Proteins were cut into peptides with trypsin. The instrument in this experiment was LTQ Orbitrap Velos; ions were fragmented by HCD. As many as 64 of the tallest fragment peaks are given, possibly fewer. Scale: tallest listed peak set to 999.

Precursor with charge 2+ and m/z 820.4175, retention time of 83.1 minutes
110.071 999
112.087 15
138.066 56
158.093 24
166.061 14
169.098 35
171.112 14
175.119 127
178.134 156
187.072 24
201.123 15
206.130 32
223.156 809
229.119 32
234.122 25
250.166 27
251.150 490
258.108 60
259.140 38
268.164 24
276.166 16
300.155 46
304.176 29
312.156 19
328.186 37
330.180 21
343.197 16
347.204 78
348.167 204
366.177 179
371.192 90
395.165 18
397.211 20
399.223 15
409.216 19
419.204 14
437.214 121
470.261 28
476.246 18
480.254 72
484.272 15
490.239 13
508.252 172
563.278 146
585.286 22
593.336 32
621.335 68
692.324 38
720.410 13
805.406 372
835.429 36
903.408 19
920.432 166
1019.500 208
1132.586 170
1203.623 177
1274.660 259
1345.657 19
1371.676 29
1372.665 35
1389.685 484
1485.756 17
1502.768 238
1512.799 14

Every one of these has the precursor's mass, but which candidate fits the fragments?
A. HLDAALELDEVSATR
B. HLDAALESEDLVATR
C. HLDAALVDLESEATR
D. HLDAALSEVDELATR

Answer: C (HLDAALVDLESEATR). Series b and y, matched ions: 14 for A, 15 for B, 21 for C and 15 for D.

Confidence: 99%
Annotation: 110.07 imm H | 223.16 a2 | 251.15 b2 | 1389.69 y13 | 805.41 y7 | 1274.66 y12 | 1502.77 y14 | 1019.50 y9 | 348.17 b3-18 | 366.18 b3 | 1203.62 y11 | 508.25 b5 | 1132.59 y10 | 920.43 y8 | 563.28 y5 | 175.12 y1 | 437.21 b4 | 371.19 int LDAA | 347.20 y3 | 480.25 a5 | 621.34 b6 | 258.11 int DAA | 300.16 int LDA | 259.14 y2-17 | 692.32 y6 | 328.19 int LVD | 835.43 b8 | 1372.67 y13-17 | 593.34 a6 | 229.12 int LD | 1371.68 y13-18 | 187.07 int DA | 158.09 y1-17 | 330.18 y3-17 | 409.22 b8-18(2+) | 903.41 y8-17 | 476.25 y4 | 1485.76 y14-17 | 276.17 y2 | 201.12 int LD-28 | 399.22 int ALVD | 112.09 imm R-17 | 419.20 b4-18 | 720.41 b7 | 490.24 b5-18